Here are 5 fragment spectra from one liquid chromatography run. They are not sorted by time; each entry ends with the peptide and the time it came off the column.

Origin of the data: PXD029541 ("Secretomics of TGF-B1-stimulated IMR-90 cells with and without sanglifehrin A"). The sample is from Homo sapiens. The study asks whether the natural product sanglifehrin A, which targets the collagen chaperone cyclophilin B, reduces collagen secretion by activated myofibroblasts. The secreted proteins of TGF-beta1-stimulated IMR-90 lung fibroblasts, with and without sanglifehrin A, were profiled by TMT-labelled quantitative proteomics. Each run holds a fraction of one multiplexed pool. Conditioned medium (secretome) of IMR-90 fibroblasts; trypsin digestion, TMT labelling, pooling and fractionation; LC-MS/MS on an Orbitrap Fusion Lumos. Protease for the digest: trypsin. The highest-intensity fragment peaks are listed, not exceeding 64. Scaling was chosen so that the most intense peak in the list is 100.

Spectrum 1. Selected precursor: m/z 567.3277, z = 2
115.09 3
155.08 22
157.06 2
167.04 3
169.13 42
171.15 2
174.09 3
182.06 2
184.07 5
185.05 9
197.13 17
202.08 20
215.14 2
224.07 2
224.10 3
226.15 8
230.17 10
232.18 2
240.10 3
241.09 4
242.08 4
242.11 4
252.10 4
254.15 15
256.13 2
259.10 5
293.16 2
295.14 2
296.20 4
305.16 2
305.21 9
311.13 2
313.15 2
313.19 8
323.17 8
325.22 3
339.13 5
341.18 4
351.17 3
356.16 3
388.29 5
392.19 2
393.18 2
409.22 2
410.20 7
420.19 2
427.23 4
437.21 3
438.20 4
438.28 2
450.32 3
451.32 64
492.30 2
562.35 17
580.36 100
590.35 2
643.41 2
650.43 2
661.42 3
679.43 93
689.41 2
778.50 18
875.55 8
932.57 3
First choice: NSGPVVEK[+304.2071] 99%
Interpreted peaks:
115.09 3 ?
155.08 22 internal GP
157.06 2 ?
167.04 3 ?
169.13 42 internal PV-CO
171.15 2 ?
174.09 3 a2
182.06 2 ?
184.07 5 b2-H2O
185.05 9 b2-NH3
197.13 17 internal PV
202.08 20 b2
215.14 2 ?
224.07 2 ?
224.10 3 internal SGP-H2O
226.15 8 ?
230.17 10 ?
232.18 2 ?
240.10 3 ?
241.09 4 b3-H2O
242.08 4 b3-NH3
242.11 4 internal SGP
252.10 4 ?
254.15 15 internal GPV
256.13 2 ?
259.10 5 b3
293.16 2 ?
295.14 2 ?
296.20 4 internal PVV
305.16 2 ?
305.21 9 cleaved tag
311.13 2 ?
313.15 2 ?
313.19 8 ?
323.17 8 ?
325.22 3 ?
339.13 5 b4-NH3
341.18 4 internal SGPV
351.17 3 ?
356.16 3 b4
388.29 5 ?
392.19 2 ?
393.18 2 ?
409.22 2 ?
410.20 7 ?
420.19 2 ?
427.23 4 ?
437.21 3 b5-H2O
438.20 4 b5-NH3
438.28 2 y5++
450.32 3 ?
451.32 64 y1
492.30 2 ?
562.35 17 y2-H2O
580.36 100 y2
590.35 2 ?
643.41 2 ?
650.43 2 ?
661.42 3 y3-H2O
679.43 93 y3
689.41 2 ?
778.50 18 y4
875.55 8 y5
932.57 3 y6
RT: 39.1 min

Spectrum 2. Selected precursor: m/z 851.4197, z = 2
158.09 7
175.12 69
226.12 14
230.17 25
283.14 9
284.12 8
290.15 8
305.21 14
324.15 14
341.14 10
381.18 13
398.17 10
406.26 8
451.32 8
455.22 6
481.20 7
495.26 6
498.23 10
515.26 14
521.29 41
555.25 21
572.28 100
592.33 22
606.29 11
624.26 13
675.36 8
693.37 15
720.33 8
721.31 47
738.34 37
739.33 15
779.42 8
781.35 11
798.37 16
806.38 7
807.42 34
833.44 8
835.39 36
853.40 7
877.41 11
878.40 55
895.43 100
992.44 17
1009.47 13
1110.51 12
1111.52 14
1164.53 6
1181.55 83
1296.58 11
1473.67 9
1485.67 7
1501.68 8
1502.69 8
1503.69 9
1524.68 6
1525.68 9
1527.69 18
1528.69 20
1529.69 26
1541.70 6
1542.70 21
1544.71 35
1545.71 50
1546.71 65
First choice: [+304.2071]-TDATNPPEGPQDR 99%
Interpreted peaks:
158.09 7 y1-NH3
175.12 69 y1
226.12 14 internal PQ
230.17 25 ?
283.14 9 internal GPQ
284.12 8 internal PEG
290.15 8 y2
305.21 14 cleaved tag
324.15 14 internal PPE
341.14 10 internal PQD
381.18 13 internal PPEG
398.17 10 internal GPQD
406.26 8 b1
451.32 8 ?
455.22 6 ?
481.20 7 ?
495.26 6 ?
498.23 10 y4-NH3
515.26 14 y4
521.29 41 b2
555.25 21 y5-NH3
572.28 100 y5
592.33 22 b3
606.29 11 internal PPEGPQ
624.26 13 internal PEGPQD
675.36 8 b4-H2O
693.37 15 b4
720.33 8 ?
721.31 47 ?
738.34 37 ?
739.33 15 ?
779.42 8 a5
781.35 11 y7-NH3
798.37 16 y7
806.38 7 ?
807.42 34 b5
833.44 8 ?
835.39 36 ?
853.40 7 ?
877.41 11 y8-H2O
878.40 55 y8-NH3
895.43 100 y8
992.44 17 y9-NH3
1009.47 13 y9
1110.51 12 y10
1111.52 14 y10 isotope
1164.53 6 y11-NH3
1181.55 83 y11
1296.58 11 y12
1473.67 9 ?
1485.67 7 ?
1501.68 8 ?
1502.69 8 ?
1503.69 9 ?
1524.68 6 ?
1525.68 9 ?
1527.69 18 ?
1528.69 20 ?
1529.69 26 ?
1541.70 6 ?
1542.70 21 ?
1544.71 35 ?
1545.71 50 ?
1546.71 65 ?
RT: 44.7 min

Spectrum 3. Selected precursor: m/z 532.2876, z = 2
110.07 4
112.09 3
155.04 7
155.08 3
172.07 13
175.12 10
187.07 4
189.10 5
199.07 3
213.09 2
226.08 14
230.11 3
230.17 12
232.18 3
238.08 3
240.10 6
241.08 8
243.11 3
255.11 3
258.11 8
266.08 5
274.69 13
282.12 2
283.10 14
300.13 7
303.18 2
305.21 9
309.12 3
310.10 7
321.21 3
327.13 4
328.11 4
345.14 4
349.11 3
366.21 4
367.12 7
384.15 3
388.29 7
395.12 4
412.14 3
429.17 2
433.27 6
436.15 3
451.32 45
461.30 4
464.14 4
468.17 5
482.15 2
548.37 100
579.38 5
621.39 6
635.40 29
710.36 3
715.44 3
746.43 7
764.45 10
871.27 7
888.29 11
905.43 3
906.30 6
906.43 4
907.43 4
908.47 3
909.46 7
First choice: GNQESPK[+304.2071] 98%
Interpreted peaks:
110.07 4 ?
112.09 3 ?
155.04 7 b2-NH3
155.08 3 ?
172.07 13 b2
175.12 10 ?
187.07 4 ?
189.10 5 ?
199.07 3 ?
213.09 2 ?
226.08 14 ?
230.11 3 internal QE-CO
230.17 12 ?
232.18 3 ?
238.08 3 ?
240.10 6 internal QE-H2O
241.08 8 ?
243.11 3 internal NQ
255.11 3 ?
258.11 8 internal QE
266.08 5 ?
274.69 13 ?
282.12 2 b3-H2O
283.10 14 b3-NH3
300.13 7 b3
303.18 2 ?
305.21 9 cleaved tag
309.12 3 ?
310.10 7 ?
321.21 3 ?
327.13 4 internal QES-H2O
328.11 4 ?
345.14 4 internal QES
349.11 3 ?
366.21 4 ?
367.12 7 ?
384.15 3 ?
388.29 7 ?
395.12 4 ?
412.14 3 b4-NH3
429.17 2 b4
433.27 6 ?
436.15 3 ?
451.32 45 y1
461.30 4 ?
464.14 4 ?
468.17 5 ?
482.15 2 ?
548.37 100 y2
579.38 5 ?
621.39 6 ?
635.40 29 y3
710.36 3 ?
715.44 3 ?
746.43 7 y4-H2O
764.45 10 y4
871.27 7 ?
888.29 11 ?
905.43 3 ?
906.30 6 ?
906.43 4 ?
907.43 4 ?
908.47 3 ?
909.46 7 ?
RT: 22.1 min

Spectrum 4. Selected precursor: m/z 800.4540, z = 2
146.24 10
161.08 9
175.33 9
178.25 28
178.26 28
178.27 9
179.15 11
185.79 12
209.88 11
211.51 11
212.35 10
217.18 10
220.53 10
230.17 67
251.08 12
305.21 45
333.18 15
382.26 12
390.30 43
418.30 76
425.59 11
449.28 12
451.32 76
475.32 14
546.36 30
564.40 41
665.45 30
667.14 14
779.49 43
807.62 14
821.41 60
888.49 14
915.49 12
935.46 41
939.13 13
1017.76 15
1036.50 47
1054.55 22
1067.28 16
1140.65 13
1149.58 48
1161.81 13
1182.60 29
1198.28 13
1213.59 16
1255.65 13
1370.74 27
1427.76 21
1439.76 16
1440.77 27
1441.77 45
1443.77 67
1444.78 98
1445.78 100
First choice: [+304.2071]-LGAC[+57.0215]N[+0.9840]NTLK[+304.2071] 99%
Interpreted peaks:
146.24 10 ?
161.08 9 ?
175.33 9 ?
178.25 28 ?
178.26 28 ?
178.27 9 ?
179.15 11 ?
185.79 12 ?
209.88 11 ?
211.51 11 ?
212.35 10 ?
217.18 10 ?
220.53 10 ?
230.17 67 ?
251.08 12 ?
305.21 45 cleaved tag
333.18 15 ?
382.26 12 ?
390.30 43 a1
418.30 76 b1
425.59 11 ?
449.28 12 ?
451.32 76 y1
475.32 14 b2
546.36 30 b3
564.40 41 y2
665.45 30 y3
667.14 14 ?
779.49 43 y4
807.62 14 ?
821.41 60 b5
888.49 14 ?
915.49 12 ?
935.46 41 b6
939.13 13 ?
1017.76 15 ?
1036.50 47 b7
1054.55 22 y6
1067.28 16 ?
1140.65 13 ?
1149.58 48 b8
1161.81 13 ?
1182.60 29 y8
1198.28 13 ?
1213.59 16 ?
1255.65 13 ?
1370.74 27 ?
1427.76 21 ?
1439.76 16 ?
1440.77 27 ?
1441.77 45 ?
1443.77 67 ?
1444.78 98 ?
1445.78 100 ?
RT: 51.3 min

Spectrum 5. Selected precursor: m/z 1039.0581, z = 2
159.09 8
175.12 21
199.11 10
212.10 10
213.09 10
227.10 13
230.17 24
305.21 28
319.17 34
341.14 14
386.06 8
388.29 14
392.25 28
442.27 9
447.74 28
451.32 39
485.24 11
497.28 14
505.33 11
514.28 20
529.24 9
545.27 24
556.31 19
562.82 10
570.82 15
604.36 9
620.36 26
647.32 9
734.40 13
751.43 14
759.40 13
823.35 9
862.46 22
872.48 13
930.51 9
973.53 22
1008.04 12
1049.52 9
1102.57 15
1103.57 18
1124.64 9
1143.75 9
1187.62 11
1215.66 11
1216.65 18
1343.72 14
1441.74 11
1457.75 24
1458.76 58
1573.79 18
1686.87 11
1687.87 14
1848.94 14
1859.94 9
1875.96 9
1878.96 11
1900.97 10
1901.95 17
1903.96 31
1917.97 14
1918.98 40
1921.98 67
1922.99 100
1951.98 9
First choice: [+304.2071]-SLN[+0.9840]NQIETLLTPEGSR 99%
Interpreted peaks:
159.09 8 ?
175.12 21 y1
199.11 10 ?
212.10 10 ?
213.09 10 ?
227.10 13 ?
230.17 24 ?
305.21 28 cleaved tag
319.17 34 y3
341.14 14 ?
386.06 8 ?
388.29 14 ?
392.25 28 b1
442.27 9 ?
447.74 28 ?
451.32 39 ?
485.24 11 internal NQIE
497.28 14 ?
505.33 11 b2
514.28 20 ?
529.24 9 ?
545.27 24 y5
556.31 19 ?
562.82 10 ?
570.82 15 ?
604.36 9 ?
620.36 26 b3
647.32 9 ?
734.40 13 b4
751.43 14 ?
759.40 13 y7
823.35 9 ?
862.46 22 b5
872.48 13 y8
930.51 9 ?
973.53 22 y9
1008.04 12 ?
1049.52 9 ?
1102.57 15 y10
1103.57 18 y10 isotope
1124.64 9 ?
1143.75 9 ?
1187.62 11 b8-H2O
1215.66 11 y11
1216.65 18 ?
1343.72 14 y12
1441.74 11 ?
1457.75 24 y13
1458.76 58 ?
1573.79 18 ?
1686.87 11 ?
1687.87 14 ?
1848.94 14 ?
1859.94 9 ?
1875.96 9 ?
1878.96 11 ?
1900.97 10 ?
1901.95 17 ?
1903.96 31 ?
1917.97 14 ?
1918.98 40 ?
1921.98 67 ?
1922.99 100 ?
1951.98 9 ?
RT: 71.1 min